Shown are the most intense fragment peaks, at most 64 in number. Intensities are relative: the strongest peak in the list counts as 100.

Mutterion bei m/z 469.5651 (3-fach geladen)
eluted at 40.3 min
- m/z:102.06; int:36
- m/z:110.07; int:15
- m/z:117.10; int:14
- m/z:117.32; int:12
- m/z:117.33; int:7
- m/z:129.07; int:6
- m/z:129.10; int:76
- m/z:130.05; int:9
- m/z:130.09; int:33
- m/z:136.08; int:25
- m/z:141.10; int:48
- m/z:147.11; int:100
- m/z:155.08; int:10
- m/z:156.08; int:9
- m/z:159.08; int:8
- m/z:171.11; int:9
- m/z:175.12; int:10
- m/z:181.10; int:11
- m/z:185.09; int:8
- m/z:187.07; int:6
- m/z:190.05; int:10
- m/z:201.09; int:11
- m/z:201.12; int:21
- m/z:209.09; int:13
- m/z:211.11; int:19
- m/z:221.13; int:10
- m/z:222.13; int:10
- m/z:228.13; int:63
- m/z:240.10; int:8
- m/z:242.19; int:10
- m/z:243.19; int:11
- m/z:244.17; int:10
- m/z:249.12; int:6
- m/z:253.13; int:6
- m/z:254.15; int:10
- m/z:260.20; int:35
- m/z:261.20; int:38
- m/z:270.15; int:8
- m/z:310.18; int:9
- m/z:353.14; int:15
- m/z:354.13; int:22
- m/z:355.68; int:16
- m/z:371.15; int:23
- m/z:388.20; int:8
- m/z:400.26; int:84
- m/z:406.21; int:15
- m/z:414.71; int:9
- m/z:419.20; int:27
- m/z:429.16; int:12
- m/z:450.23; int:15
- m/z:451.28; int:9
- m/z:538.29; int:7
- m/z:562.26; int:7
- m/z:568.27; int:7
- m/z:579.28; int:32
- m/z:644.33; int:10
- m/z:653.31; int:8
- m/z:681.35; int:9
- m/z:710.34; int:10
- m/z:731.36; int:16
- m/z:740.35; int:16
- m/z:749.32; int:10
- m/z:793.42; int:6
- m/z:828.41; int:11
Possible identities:
  K(cam)TYEPSEDPGVK 0.65
  (cam)-KTYEPSEDPGVK 0.10
Localization is not certain.
Measured neutral mass: 1405.673 Da
Interpreted peaks (top candidate):
mz,ion
147.11,y1
400.26,y4
129.10,y1-H2O
102.06,E immonium
130.09,y1-NH3
579.28,b4
136.08,Y immonium
731.36,y7
450.23,b3
429.16,internal PSED
828.41,y8
254.15,internal PGV
644.33,y6
414.71,y8 2+
270.15,b2-NH3

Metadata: Sample conditions: organism: Gallus gallus; fraction: high-pH fraction 7. Proteins were proteolysed with trypsin. Fragmentation by HCD; spectra measured on Q Exactive.